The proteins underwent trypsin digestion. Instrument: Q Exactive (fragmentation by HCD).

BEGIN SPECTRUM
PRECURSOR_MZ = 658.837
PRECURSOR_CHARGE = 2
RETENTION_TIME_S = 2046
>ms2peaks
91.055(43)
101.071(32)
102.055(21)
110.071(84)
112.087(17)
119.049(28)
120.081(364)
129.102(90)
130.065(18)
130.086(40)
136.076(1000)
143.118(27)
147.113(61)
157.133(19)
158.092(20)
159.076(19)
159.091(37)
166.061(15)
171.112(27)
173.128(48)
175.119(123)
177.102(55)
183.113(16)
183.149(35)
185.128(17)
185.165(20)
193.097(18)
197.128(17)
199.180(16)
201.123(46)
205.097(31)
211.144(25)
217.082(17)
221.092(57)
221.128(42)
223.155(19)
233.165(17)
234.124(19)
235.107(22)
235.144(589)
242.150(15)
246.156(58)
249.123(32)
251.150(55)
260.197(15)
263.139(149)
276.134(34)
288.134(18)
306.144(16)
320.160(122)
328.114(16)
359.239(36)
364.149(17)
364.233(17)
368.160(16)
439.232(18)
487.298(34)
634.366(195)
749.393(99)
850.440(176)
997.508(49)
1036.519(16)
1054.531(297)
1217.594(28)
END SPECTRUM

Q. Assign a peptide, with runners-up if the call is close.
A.
#1 VYGFTDFQIAR (0.99)

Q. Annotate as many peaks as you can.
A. 101.071 = imm. Q | 112.087 = imm. R-NH3 | 120.081 = imm. F | 136.076 = imm. Y | 157.133 = internal IA-CO | 158.092 = y1-NH3 | 175.119 = y1 | 177.102 = internal GF-CO | 185.128 = internal IA | 193.097 = internal YG-CO | 205.097 = internal GF | 217.082 = internal TD | 221.092 = internal YG | 221.128 = internal FT-CO | 235.144 = a2 | 242.150 = internal QI | 246.156 = y2 | 249.123 = internal FT | 263.139 = b2 | 276.134 = internal FQ | 288.134 = internal GFT-H2O | 306.144 = internal GFT | 320.160 = b3 | 359.239 = y3 | 364.149 = internal FTD | 368.160 = internal YGF | 487.298 = y4 | 634.366 = y5 | 749.393 = y6 | 850.440 = y7 | 997.508 = y8 | 1036.519 = y9-H2O | 1054.531 = y9 | 1217.594 = y10

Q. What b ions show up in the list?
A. b2 and b3.

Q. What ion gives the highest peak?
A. The ion imm. Y gives the peak at m/z 136.076; it corresponds to the immonium ion of tyrosine.

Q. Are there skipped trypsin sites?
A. Missed sites: 0.